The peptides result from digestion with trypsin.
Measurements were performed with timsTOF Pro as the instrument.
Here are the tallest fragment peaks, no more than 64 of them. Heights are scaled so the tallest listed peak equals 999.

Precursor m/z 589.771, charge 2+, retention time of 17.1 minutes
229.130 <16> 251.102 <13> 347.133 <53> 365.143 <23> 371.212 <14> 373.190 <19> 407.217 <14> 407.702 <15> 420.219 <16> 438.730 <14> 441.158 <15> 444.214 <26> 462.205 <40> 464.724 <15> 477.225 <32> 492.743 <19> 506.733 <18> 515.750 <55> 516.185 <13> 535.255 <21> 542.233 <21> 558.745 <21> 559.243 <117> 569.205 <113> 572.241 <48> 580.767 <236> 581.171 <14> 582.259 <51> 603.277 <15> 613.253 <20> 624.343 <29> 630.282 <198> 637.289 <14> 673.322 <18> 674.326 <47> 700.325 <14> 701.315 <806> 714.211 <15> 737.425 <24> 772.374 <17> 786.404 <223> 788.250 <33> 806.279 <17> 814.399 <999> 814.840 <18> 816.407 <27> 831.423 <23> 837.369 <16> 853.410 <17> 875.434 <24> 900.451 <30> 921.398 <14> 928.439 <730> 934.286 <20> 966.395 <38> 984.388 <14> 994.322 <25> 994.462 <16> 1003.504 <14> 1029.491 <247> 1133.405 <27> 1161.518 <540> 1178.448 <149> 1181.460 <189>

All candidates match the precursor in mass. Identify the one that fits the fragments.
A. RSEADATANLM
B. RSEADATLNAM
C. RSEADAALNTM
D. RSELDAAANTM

RSEADAALNTM (C). The b and y ions that match come to 5 for A, 5 for B, 11 for C and 8 for D.

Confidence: 99%
Annotated peaks: 251.102: y2 | 347.133: y3-H2O | 365.143: y3 | 407.702: b8²⁺ | 444.214: b4 | 464.724: b9²⁺ | 506.733: b10-NH3²⁺ | 559.243: b5 | 580.767: p-H2O²⁺ | 603.277: y6-NH3 | 613.253: b6-NH3 | 630.282: b6 | 673.322: a7 | 701.315: b7 | 786.404: a8 | 814.399: b8 | 900.451: a9 | 928.439: b9 | 1029.491: b10